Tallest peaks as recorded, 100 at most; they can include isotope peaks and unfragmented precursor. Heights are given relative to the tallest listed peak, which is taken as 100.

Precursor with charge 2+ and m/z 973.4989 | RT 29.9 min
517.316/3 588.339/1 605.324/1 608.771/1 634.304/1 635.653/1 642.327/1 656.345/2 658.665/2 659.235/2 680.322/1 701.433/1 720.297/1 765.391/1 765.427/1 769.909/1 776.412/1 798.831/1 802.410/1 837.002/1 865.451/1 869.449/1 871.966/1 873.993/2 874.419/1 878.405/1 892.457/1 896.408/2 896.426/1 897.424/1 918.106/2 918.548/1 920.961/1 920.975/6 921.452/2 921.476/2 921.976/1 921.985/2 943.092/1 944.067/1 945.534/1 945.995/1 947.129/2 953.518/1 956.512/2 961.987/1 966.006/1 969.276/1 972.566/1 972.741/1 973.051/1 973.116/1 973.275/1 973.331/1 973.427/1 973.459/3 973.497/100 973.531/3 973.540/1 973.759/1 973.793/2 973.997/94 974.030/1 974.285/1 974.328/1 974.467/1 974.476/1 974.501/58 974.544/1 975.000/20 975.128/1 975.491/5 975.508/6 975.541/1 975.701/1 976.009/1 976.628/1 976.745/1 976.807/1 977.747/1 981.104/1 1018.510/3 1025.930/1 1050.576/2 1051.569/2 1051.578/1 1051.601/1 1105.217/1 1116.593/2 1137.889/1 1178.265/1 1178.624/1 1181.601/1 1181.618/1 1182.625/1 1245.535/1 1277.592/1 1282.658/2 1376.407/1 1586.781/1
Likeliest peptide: GTSYKDLMPHDLARAALS 90%
Formula: C84H136N24O27S; Intensity explained: 31%; Measured neutral mass: 1944.983 Da
Annotated peaks: 517.316 is y5 | 588.339 is y6 | 701.433 is y7 | 953.518 is y9 | 1050.576 is y10 | 1181.601 is y11 | 765.391 is b7 | 896.426 is b8 | 1245.535 is b11 | 920.975 is b17(2+) | 878.405 is b8-H2O | 973.497 is prec(2+) | 897.424 is b8 isotope | 921.476 is b17(2+) isotope | 921.976 is b17(2+) 2nd isotope | 921.985 is b17(2+) 2nd isotope | 1051.578 is y10 isotope

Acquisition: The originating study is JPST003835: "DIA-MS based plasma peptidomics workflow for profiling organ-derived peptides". Sampled organism(s): Mus musculus. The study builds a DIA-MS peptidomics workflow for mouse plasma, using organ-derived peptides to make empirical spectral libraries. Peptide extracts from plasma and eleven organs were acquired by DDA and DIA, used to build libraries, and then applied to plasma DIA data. Sample details: material: liver; extract: endogenous peptide extract. Peptides analyzed as is, no protease digest. Spectrometer: timsTOF HT.